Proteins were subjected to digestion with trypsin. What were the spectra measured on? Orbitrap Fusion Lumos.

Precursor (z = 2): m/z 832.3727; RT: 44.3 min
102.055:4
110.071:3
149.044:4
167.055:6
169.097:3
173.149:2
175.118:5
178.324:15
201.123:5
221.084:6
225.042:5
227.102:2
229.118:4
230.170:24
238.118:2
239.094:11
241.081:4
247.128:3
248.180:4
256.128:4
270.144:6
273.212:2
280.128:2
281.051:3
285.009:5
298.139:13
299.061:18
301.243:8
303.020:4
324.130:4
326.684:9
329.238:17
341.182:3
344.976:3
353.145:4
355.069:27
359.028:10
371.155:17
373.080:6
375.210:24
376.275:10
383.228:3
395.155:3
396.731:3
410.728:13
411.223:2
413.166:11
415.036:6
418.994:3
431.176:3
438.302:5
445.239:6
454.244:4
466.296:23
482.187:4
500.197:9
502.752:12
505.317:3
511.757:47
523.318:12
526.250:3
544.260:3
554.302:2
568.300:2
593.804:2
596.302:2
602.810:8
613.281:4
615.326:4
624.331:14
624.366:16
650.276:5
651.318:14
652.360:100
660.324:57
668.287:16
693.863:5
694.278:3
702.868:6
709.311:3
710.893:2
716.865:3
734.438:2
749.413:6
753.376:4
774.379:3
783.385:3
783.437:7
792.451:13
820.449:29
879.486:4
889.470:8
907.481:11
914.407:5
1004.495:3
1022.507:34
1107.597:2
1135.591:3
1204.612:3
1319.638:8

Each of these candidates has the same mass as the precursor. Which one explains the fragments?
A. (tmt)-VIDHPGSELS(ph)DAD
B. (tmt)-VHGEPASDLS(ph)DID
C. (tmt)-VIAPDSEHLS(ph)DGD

Choice B, (tmt)-VHGEPASDLS(ph)DID.

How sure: very high
Annotated peaks:
- 102.055: immonium E
- 110.071: immonium H
- 169.097: PA internal
- 227.102: EP internal
- 229.118: y2-H2O+
- 230.170: whole tag
- 238.118: PAS-H2O internal
- 247.128: y2+
- 256.128: PAS internal
- 280.128: EPA-H2O internal
- 298.139: EPA internal
- 301.243: a1+
- 324.130: HGE internal
- 329.238: b1+
- 371.155: PASD internal
- 410.728: b6++
- 431.176: y4-H3PO4+
- 438.302: a2+
- 445.239: b7-H2O++
- 454.244: b7++
- 466.296: b2+
- 502.752: b8-H2O++
- 511.757: b8++
- 523.318: b3+
- 544.260: y5-H3PO4+
- 568.300: b9++
- 602.810: b10-H3PO4++
- 624.366: a4+
- 652.360: b4+
- 660.324: b11-H3PO4++
- 709.311: b11++
- 716.865: b12-H3PO4++
- 749.413: b5+
- 783.385: p-H3PO4++
- 792.451: a6+
- 820.449: b6+
- 879.486: a7+
- 889.470: b7-H2O+
- 907.481: b7+
- 914.407: y9-H3PO4+
- 1004.495: b8-H2O+
- 1022.507: b8+
- 1107.597: a9+
- 1135.591: b9+
- 1204.612: b10-H3PO4+
- 1319.638: b11-H3PO4+